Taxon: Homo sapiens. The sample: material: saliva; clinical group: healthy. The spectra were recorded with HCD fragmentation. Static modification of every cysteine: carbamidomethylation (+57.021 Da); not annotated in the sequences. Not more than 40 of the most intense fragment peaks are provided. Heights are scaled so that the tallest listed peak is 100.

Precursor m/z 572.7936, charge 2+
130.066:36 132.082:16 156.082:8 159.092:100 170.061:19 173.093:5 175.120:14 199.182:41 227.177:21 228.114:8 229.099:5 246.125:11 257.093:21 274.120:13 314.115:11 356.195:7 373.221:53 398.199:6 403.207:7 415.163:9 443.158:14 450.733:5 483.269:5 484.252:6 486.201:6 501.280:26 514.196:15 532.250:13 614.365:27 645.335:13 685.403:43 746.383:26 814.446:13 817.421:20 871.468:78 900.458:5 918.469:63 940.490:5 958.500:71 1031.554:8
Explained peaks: 159.092 [imm. W]; 175.120 [y1]; 246.125 [a2]; 274.120 [b2]; 356.195 [y3-NH3]; 373.221 [y3]; 483.269 [y4-H2O]; 484.252 [y4-NH3]; 501.280 [y4]; 614.365 [y5]; 685.403 [y6]; 814.446 [y7]; 871.468 [y8]; 940.490 [y9-H2O]; 958.500 [y9]
Putative IDs: {"WSGEALQPTR": "99%"}
Calculated monoisotopic mass: 1143.5673 Da | Precursor error: +4.7 ppm | Protein: BPI fold-containing family B member 2 (BPIFB2, Q8N4F0) | Location: 59-68 | Species: Homo sapiens | Order taken from the database: P8-T9